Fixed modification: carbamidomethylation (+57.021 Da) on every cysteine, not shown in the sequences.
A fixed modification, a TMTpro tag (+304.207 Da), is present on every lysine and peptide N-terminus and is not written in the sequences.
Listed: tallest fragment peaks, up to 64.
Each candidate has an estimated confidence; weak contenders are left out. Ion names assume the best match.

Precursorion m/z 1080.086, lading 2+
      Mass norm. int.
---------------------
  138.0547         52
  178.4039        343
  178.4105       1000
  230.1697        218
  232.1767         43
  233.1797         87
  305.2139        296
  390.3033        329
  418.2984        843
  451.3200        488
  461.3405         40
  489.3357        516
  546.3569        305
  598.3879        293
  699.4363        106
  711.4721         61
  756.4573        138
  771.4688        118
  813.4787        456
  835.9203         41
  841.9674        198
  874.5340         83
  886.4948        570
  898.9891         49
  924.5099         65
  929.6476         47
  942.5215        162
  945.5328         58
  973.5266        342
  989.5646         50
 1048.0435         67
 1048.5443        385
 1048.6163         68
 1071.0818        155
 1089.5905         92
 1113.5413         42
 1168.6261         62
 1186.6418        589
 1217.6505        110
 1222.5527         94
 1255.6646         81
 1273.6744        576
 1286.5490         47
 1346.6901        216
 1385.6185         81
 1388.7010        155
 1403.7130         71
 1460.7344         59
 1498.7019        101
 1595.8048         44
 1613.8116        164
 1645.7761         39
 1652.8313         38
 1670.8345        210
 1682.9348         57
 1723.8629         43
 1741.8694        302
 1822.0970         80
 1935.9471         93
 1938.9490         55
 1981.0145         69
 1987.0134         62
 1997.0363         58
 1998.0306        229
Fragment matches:
m/z 451.3200: y1 +K
m/z 598.3879: y2 +F
m/z 699.4363: y3 +T
m/z 756.4573: y4 +G
m/z 813.4787: y5 +G
m/z 942.5215: y6 +E
m/z 1089.5905: y7 +F
m/z 1186.6418: y8 +P
m/z 1273.6744: y9 +S
m/z 1388.7010: y10 +D
m/z 1613.8116: y12 +PQ
m/z 1670.8345: y13 +G
m/z 835.9203: y13(2+)
m/z 1741.8694: y14 +A
m/z 418.2984: b1 +I
m/z 489.3357: b2 +A
m/z 546.3569: b3 +G
m/z 771.4688: b5 +PQ
m/z 886.4948: b6 +D
m/z 973.5266: b7 +S
m/z 1217.6505: b9 +PF
m/z 1346.6901: b10 +E
m/z 1403.7130: b11 +G
m/z 1460.7344: b12 +G
m/z 924.5099: y6-H2O
m/z 1168.6261: y8-H2O
m/z 1255.6646: y9-H2O
m/z 1595.8048: y12-H2O
m/z 1652.8313: y13-H2O
m/z 1723.8629: y14-H2O
m/z 390.3033: a1
m/z 461.3405: a2
m/z 945.5328: a7
m/z 1071.0818: parent-H2O(2+)
m/z 305.2139: cleaved tag
Sequence: IAGPQDSPFEGGTFK
Confidence: 99%
Modified residues: only the fixed ones | Calculated monoisotopic mass: 2158.1556 Da | Backbone bonds with an ion: 13 of 14 | Protein's organism: Homo sapiens | Measured neutral mass: 2158.157 Da | Peptide ends: one end was not made by the enzyme | Order taken from the database: P4-Q5

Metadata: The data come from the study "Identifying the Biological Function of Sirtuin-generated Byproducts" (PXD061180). In terms of species, the sample is from Homo sapiens. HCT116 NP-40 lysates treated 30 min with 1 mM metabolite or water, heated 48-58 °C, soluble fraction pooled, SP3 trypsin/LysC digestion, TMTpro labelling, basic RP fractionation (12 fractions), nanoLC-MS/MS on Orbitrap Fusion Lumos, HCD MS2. Recorded for this sample: strain: HCT116; material: cell lysate; extract: soluble fraction after 48-58 °C heat gradient; multiplexed treatments: water control, O-acetyl-ADP-ribose, ADP-ribose, nicotinamide, NAD, AMP (1 mM each). enzyme=trypsin. MS/MS on Orbitrap Fusion Lumos, fragmentation by HCD.